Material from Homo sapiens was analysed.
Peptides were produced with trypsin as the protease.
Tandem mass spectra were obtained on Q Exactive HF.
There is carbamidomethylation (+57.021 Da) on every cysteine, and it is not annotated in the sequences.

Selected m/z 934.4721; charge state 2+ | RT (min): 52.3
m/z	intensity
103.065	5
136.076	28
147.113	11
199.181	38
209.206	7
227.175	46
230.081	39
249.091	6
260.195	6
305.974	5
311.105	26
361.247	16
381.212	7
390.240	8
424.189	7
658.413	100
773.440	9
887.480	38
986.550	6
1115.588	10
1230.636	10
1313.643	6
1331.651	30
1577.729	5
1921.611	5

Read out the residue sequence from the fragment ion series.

With m/z 934.4721 and charge 2+, the precursor has a neutral mass of 1866.930 Da.

Take water plus a proton (19.018) as the start and read the y series from the C-terminus:
y1 147.113: +128.095 = K
y2 260.195: +113.082 = L/I
y3 361.247: +101.052 = T
y? 658.413: +297.166 = a gap (residues unknown)
y? 773.440: +115.027 = D
y? 887.480: +114.040 = N
y? 986.550: +99.070 = V
y? 1115.588: +129.038 = E
y? 1331.651: +216.063 = a gap, perhaps D + T, or E + S
Difference between MH+ and the last y ion: 536.29 = a gap (residues unknown)

b ladder as read from the N-terminus, with a proton (1.007) as the base:
b2 227.175: +226.168 = maybe L/I + L/I
b3 390.240: +163.065 = Y

b 390.240 plus y 1331.651 differs from the neutral mass plus two protons by 147.05 = M(+15.99)

Sequence with mass gaps: [gap 226.168]YM(+15.99)[gap 216.063]EVND[gap 297.166]TLK. Leu and Ile weigh the same, so both are written L.

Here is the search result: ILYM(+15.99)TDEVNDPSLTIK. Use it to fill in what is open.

IL weighs 226.168, for the gap of 226.168.
TD weighs 216.075, for the gap of 216.063.
PSL weighs 297.169, for the gap of 297.166.
Peptide mass: 1866.928 Da (calculated).

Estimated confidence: 99%
Assignments:
m/z 147.113: y1+
m/z 260.195: y2+
m/z 361.247: y3+
m/z 658.413: y6+
m/z 773.440: y7+
m/z 887.480: y8+
m/z 986.550: y9+
m/z 1115.588: y10+
m/z 1230.636: y11+
m/z 1331.651: y12+
m/z 227.175: b2+
m/z 390.240: b3+
m/z 1313.643: y12-H2O+
m/z 199.181: a2+
m/z 249.091: int M(+15.99)T
m/z 311.105: int YM(+15.99)
m/z 424.189: int LYM(+15.99)
m/z 136.076: imm Y